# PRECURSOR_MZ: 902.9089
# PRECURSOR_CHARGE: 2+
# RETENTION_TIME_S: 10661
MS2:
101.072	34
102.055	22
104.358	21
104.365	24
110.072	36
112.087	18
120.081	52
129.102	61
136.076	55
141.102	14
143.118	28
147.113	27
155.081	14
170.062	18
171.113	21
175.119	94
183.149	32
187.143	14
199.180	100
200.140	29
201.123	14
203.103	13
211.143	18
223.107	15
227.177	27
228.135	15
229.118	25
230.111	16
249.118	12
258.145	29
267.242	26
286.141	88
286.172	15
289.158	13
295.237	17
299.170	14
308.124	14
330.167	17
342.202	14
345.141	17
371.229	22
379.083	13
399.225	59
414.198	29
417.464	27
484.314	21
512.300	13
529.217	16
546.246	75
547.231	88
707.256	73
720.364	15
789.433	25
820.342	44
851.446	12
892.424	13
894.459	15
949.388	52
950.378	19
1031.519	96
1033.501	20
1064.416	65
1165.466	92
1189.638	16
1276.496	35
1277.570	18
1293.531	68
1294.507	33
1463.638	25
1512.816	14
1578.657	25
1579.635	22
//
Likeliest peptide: LLDGLQTDELC(cam)PC(cam)N(deam)R (0.98)
Chemical formula: C73H121N21O28S2; Calculated monoisotopic mass: 1803.8131 Da; Mass error: -5.5 ppm; Explained intensity: 50%; Bond coverage: 11 of 14; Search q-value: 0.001
Identified fragments:
| m/z | ion |
|---|---|
| 175.119 | y1 |
| 547.231 | y4 |
| 707.256 | y5 |
| 820.342 | y6 |
| 949.388 | y7 |
| 1064.416 | y8 |
| 1165.466 | y9 |
| 1293.531 | y10 |
| 1463.638 | y12 |
| 1578.657 | y13 |
| 227.177 | b2 |
| 342.202 | b3 |
| 399.225 | b4 |
| 512.300 | b5 |
| 529.217 | y4-18 |
| 1276.496 | y10-17 |
| 199.180 | a2 |
| 371.229 | a4 |
| 484.314 | a5 |
| 286.141 | int. LDG |
| 299.170 | int. GLQ |
| 345.141 | int. QTD |
| 414.198 | int. DGLQ |
| 101.072 | imm(Q) |
| 102.055 | imm(E) |
| 112.087 | imm(R-17) |

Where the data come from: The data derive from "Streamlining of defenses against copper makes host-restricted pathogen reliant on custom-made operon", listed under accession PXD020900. The origin of the sample is Bordetella bronchiseptica. Recorded for this sample: material: cells; medium: Stainer-Scholte medium. For digestion, trypsin was used. Measured on Q Exactive.